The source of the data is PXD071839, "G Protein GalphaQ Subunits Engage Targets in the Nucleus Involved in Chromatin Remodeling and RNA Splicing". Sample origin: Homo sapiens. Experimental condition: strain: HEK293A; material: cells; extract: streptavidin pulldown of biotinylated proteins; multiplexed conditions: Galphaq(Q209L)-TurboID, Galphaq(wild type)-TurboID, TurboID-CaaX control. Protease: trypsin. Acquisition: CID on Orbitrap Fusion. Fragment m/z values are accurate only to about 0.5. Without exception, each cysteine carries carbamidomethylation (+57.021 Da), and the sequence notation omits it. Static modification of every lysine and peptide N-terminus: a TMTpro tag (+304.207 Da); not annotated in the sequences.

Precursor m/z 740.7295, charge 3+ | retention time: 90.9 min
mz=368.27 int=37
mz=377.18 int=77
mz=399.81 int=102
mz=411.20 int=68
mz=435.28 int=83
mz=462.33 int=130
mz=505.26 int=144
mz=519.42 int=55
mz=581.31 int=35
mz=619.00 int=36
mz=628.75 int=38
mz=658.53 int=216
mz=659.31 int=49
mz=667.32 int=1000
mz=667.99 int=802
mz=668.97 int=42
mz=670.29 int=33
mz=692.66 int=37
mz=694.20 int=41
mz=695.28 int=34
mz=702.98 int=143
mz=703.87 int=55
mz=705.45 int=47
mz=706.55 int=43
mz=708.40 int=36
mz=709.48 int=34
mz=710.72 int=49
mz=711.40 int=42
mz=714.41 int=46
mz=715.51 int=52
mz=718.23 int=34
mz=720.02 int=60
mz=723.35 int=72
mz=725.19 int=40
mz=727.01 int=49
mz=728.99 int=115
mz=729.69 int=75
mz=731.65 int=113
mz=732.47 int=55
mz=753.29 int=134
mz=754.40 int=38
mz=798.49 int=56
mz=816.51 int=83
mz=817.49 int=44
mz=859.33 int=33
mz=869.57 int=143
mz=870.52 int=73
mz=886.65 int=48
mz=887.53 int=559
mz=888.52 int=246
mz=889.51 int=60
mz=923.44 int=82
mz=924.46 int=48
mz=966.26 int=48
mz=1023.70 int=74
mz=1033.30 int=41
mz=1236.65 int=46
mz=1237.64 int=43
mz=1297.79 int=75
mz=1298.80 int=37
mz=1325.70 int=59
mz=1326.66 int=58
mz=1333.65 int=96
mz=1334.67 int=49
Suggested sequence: AEPLTAPPTN[Deamidated]GLPHTQDR
Reliability: fairly high, 95%
Alternative assignments: none in contention
Elemental formula: C90[13C]7H155N25[15N]2O32
Calculated monoisotopic mass: 2219.1507 Da
Matched intensity: 57%
Bond coverage: 8 of 17
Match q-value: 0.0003
Protein match: NHS-like protein 3 (NHSL3, Q9P206)
Species: Homo sapiens
Observed mass: 2219.167 Da
Order not fixed by the main ion series: A1-E2, P3-L4, P8-N10, G11-L12, P13-D17
Peaks accounted for: 377.18 [y6++] | 462.33 [y8++] | 505.26 [b2+] | 619.00 [y11++] | 658.53 [y12-H2O++] | 667.32 [y12++] | 702.98 [y13++] | 715.51 [b4+] | 753.29 [y6+ or y14++] | 798.49 [b5-H2O+] | 816.51 [b5+] | 817.49 [b5+ 13C] | 869.57 [b6-H2O+] | 870.52 [b6-H2O+ 13C] | 887.53 [b6+] | 888.52 [b6+ 13C] | 923.44 [y8+] | 924.46 [y8+ 13C] | 1023.70 [b17++] | 1236.65 [y11+] | 1237.64 [y11+ 13C] | 1297.79 [b10+] | 1298.80 [b10+ 13C] | 1333.65 [y12+] | 1334.67 [y12+ 13C]